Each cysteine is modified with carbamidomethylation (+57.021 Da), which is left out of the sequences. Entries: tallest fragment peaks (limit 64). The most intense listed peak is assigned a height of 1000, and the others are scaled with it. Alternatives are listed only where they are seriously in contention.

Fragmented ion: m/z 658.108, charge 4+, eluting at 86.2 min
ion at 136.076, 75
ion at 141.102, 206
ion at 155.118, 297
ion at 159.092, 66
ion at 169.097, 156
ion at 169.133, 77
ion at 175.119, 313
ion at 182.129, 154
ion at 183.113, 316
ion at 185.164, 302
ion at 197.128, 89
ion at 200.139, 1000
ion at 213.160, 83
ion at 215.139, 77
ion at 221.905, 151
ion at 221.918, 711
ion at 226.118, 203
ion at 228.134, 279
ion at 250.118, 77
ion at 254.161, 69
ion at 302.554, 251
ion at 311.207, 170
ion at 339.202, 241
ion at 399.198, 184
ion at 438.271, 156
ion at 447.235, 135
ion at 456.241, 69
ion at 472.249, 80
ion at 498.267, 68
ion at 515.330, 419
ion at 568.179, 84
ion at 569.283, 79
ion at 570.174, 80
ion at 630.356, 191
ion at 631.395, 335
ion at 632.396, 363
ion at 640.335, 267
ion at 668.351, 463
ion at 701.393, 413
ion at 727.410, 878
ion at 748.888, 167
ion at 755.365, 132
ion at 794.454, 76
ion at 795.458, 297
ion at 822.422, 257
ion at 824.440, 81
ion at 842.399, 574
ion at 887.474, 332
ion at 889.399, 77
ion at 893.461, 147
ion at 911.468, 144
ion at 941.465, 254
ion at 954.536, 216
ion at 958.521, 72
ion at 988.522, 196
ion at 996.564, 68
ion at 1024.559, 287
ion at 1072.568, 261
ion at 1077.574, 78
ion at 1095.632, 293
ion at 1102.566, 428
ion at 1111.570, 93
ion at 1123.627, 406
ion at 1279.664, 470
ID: NIPRPPYVNSIVPAGLVSGAEVHDK
Reliability: 0.90
Molecular formula: C118H189N33O35
Share of listed intensity explained: 29%
Measured neutral mass: 2628.403 Da
Assigned peaks: immonium Y 136.076, a2 200.139, PAG internal 226.118, b2 228.134, PAGL internal 339.202, y3 399.198, PAGLV internal 438.271, y4 498.267, y13²⁺ 640.335, y7 755.365, y8 842.399, y18-H2O²⁺ 887.474, y9 941.465, y11 1111.570, y13 1279.664

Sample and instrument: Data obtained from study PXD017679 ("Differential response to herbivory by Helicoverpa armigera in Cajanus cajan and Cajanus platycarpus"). The sample was prepared from Cajanus cajan. The sample: material: leaf. Peptides were produced with trypsin as the protease. MS used: Q Exactive HF.